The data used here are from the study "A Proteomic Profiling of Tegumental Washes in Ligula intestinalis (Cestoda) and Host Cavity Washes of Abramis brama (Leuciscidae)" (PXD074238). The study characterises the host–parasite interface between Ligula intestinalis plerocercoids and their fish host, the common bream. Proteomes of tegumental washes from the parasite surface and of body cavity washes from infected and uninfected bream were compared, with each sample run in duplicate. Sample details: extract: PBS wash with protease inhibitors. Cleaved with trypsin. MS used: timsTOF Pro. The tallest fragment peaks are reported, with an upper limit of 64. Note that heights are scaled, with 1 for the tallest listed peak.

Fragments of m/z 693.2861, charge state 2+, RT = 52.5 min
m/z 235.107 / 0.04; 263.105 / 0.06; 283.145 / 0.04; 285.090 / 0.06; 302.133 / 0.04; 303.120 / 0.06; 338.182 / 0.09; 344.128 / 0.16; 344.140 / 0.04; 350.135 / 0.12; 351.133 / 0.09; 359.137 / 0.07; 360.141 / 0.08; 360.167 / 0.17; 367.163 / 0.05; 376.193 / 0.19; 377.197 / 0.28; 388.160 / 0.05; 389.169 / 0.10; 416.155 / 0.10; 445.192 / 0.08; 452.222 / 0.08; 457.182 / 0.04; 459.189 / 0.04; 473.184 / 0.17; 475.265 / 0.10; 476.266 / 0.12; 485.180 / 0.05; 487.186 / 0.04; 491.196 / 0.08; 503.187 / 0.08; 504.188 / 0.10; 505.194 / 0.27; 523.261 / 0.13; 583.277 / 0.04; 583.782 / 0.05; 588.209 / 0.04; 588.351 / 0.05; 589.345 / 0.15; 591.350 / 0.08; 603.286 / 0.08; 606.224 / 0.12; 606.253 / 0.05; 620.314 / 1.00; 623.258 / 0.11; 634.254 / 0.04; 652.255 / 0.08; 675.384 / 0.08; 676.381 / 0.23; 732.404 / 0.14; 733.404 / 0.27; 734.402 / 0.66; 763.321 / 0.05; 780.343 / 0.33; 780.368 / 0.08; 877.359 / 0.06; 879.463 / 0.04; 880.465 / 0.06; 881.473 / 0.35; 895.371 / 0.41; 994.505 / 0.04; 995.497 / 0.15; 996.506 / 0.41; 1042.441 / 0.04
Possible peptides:
#1 C(pyrocam)LSFDC(cam)PANYR (70%)
Identified fragments:
620.31 y5
895.37 y7
780.34 y6
473.18 b4-18
344.13 b3
523.26 y4
350.14 internal SFD
606.22 b5
338.18 y2
452.22 y3
603.29 y5-17
491.20 b4
877.36 y7-18
763.32 y6-17
1042.44 y8
588.21 b5-18